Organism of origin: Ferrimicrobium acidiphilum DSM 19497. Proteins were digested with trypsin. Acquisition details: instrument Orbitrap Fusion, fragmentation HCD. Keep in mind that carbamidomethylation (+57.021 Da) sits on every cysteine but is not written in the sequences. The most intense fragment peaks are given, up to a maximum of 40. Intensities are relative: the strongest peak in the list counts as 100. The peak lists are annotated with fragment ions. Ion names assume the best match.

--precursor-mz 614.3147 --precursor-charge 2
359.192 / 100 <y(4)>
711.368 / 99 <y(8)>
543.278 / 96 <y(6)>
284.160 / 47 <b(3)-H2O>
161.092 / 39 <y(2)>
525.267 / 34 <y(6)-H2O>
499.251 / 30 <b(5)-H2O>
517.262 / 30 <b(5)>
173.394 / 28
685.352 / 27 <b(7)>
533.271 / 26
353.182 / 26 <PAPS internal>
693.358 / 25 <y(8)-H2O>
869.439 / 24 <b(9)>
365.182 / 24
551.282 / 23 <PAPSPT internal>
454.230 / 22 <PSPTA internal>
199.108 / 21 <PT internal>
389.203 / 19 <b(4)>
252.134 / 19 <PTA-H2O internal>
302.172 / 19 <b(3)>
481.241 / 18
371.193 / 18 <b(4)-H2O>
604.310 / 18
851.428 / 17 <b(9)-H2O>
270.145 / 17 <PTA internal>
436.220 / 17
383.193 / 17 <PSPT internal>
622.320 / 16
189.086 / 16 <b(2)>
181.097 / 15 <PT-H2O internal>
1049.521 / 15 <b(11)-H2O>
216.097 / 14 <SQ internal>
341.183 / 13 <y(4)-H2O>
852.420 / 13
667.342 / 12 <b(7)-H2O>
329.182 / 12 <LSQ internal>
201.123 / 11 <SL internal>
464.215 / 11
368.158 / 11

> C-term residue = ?
The residue is alanine (A).

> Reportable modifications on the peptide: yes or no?
None to report.

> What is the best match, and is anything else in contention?
TSLSQPAPSPTAA
Assignment confidence: 99%
Other possibilities: none found

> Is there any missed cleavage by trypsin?
Count: 0.